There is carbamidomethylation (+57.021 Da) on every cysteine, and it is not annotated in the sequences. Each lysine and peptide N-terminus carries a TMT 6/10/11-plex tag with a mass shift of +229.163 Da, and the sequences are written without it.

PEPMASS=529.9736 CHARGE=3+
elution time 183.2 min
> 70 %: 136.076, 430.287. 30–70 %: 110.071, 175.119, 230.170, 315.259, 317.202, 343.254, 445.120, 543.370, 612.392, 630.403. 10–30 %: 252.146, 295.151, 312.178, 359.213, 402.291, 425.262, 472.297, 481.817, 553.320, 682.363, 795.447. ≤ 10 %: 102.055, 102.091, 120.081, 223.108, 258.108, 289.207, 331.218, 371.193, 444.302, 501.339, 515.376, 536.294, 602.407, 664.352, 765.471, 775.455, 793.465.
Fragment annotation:
y1 +R	175.119
y2 +H	312.178
y3 +I	425.262
y4 +Q	553.320
y5 +E	682.363
y6 +L	795.447
b1 +S	317.202
b2 +L	430.287
b3 +I	543.370
b4 +S	630.403
b5 +Y	793.465
y2-NH3	295.151
y4-NH3	536.294
y5-H2O	664.352
b4-H2O	612.392
b5-H2O	775.455
a1	289.207
a2	402.291
a3	515.376
a4	602.407
a5	765.471
internal EQ	258.108
internal LEQ	371.193
immonium E	102.055
immonium H	110.071
immonium Y	136.076
tag ion	230.170
Best match: SLISYLEQIHR, probability 99%
PTMs: only the fixed ones | Chemical formula: C69[13C]4H119N18[15N]O20 | Calculated mass: 1586.8983 Da | Mass error: +0.4 ppm | Source protein: Carboxypeptidase E (CPE, P16870) | Location: 364-374 | Precursor neutral mass: 1586.899 Da | Peptide ends: one end was not made by the enzyme | Order taken from the database: none

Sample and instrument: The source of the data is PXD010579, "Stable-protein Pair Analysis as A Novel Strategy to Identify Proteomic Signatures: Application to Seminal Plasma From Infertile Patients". The sample under study is from Homo sapiens. The sample: material: seminal plasma. The proteins were cleaved with trypsin. Which instrument and fragmentation? LTQ Orbitrap Velos and HCD.